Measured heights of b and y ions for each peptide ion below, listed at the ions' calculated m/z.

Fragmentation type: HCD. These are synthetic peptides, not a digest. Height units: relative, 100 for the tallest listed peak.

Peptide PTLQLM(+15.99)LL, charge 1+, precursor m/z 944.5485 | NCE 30
{199.1077, 17} = b2
{312.1918, 22} = b3
{392.2214, 9} = y3
{440.2504, 100} = b4
{505.3054, 9} = y4
{553.3344, 50} = b5
{700.3698, 32} = b6
{813.4539, 21} = b7

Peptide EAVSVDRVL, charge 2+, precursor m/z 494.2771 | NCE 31
{132.1019, 5} = y1
{201.0870, 29} = b2
{301.1870, 2} = y5++
{387.2714, 11} = y3
{502.2984, 37} = y4
{601.3668, 26} = y5
{688.3988, 100} = y6
{787.4672, 27} = y7
{856.4523, 2} = b8
{858.5043, 5} = y8

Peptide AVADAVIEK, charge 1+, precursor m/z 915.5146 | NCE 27
{147.1128, 5} = y1
{171.1128, 4} = b2
{242.1499, 4} = b3
{276.1554, 9} = y2
{357.1768, 25} = b4
{389.2395, 64} = y3
{428.2140, 70} = b5
{488.3079, 26} = y4
{527.2824, 100} = b6
{559.3450, 39} = y5
{640.3665, 34} = b7
{674.3719, 14} = y6
{745.4091, 18} = y7
{769.4091, 21} = b8

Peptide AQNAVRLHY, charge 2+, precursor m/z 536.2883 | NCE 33
{182.0812, 14} = y1
{200.1030, 35} = b2
{314.1459, 8} = b3
{319.1401, 15} = y2
{320.6799, 3} = b6++
{385.1830, 6} = b4
{436.7405, 10} = y7++
{445.7514, 11} = b8++
{500.7698, 3} = y8++
{588.3253, 12} = y4
{640.3525, 12} = b6
{687.3937, 20} = y5
{753.4366, 21} = b7
{758.4308, 28} = y6
{872.4737, 100} = y7

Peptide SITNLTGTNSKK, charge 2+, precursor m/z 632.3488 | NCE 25
{147.1128, 7} = y1
{201.1234, 32} = b2
{275.2078, 2} = y2
{302.1711, 15} = b3
{362.2398, 2} = y3
{416.2140, 12} = b4
{476.2827, 2} = y4
{481.7669, 13} = y9++
{529.2980, 9} = b5
{532.2908, 100} = y10++
{577.3304, 3} = y5
{588.8328, 3} = y11++
{634.3519, 28} = y6
{735.3995, 79} = y7
{848.4836, 30} = y8
{962.5266, 29} = y9
{1063.5742, 52} = y10
{1117.5848, 2} = b11

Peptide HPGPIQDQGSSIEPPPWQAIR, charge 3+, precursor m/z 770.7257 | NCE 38
{175.1190, 27} = y1
{235.1190, 19} = b2
{385.7190, 12} = y6++
{434.2454, 39} = y7++
{465.7250, 4} = b9++
{482.7718, 25} = y8++
{487.2987, 6} = y4
{502.2773, 5} = b5
{509.2411, 3} = b10++
{630.3358, 11} = b6
{673.3780, 11} = y5
{770.4308, 75} = y6
{867.4835, 44} = y7
{964.5363, 100} = y8
{1093.5789, 14} = y9
{1104.5068, 10} = b11

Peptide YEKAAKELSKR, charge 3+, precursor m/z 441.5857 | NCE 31
{175.1190, 18} = y1
{252.1686, 6} = y4++
{293.1132, 17} = b2
{303.2139, 5} = y2
{316.6899, 6} = y5++
{346.1923, 3} = b6++
{380.7374, 9} = y6++
{390.2459, 32} = y3
{410.7136, 8} = b7++
{416.2560, 13} = y7++
{421.2082, 1} = b3
{451.7745, 39} = y8++
{467.2556, 3} = b8++
{492.2453, 6} = b4
{503.3300, 35} = y4
{515.8220, 100} = y9++
{563.2824, 7} = b5
{574.8192, 2} = b10++
{580.3433, 47} = y10++
{632.3726, 28} = y5
{691.3774, 2} = b6
{760.4676, 7} = y6
{820.4199, 2} = b7
{831.5047, 8} = y7
{902.5418, 10} = y8

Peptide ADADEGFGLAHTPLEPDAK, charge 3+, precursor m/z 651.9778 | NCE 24
{147.1128, 3} = y1
{187.0713, 59} = b2
{218.1499, 19} = y2
{258.1085, 17} = b3
{373.1354, 15} = b4
{385.2082, 2} = y7++
{430.2296, 19} = y4
{435.7320, 1} = y8++
{502.1780, 10} = b5
{504.2614, 3} = y9++
{539.7800, 6} = y10++
{559.1995, 2} = b6
{559.2722, 2} = y5
{593.2622, 1} = b12++
{596.3220, 4} = y11++
{624.8328, 35} = y12++
{698.3670, 20} = y13++
{706.2679, 3} = b7
{726.8777, 100} = y14++
{762.8519, 1} = b15++
{769.4091, 17} = y7
{791.3990, 60} = y15++
{848.9125, 66} = y16++
{870.4567, 8} = y8
{884.4310, 81} = y17++
{941.9445, 21} = y18++
{1007.5156, 5} = y9
{1078.5527, 3} = y10